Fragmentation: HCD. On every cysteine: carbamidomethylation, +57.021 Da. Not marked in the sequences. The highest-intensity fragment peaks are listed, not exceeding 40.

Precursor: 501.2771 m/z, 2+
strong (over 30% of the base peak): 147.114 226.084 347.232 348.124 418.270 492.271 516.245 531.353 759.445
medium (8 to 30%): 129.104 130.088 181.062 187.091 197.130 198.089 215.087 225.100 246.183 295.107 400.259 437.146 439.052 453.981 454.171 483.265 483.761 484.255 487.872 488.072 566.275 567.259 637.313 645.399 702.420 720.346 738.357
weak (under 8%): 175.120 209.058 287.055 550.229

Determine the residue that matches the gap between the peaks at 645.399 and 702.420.
The gap is 57.021, which matches glycine (G), residue mass 57.021.

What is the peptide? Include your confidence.
QNGGNLATVK, 99%

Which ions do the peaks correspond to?
y1-H2O (129.104); y1-NH3 (130.088); y1 (147.114); b2-H2O (225.100); b2-NH3 (226.084); y2 (246.183); y3 (347.232); y4-H2O (400.259); y4 (418.270); b5-NH3 (454.171); precursor-H2O^2 (492.271); y5 (531.353); b6-H2O (566.275); b6-NH3 (567.259); b7-H2O (637.313); y6 (645.399); y7 (702.420); b8-H2O (738.357); y8 (759.445)

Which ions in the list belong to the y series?
y1, y2, y3, y4, y5, y6, y7 and y8.

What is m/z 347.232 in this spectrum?
The identity of the m/z 347.232 peak is y3: the last 3 residues (TVK), charge 1+.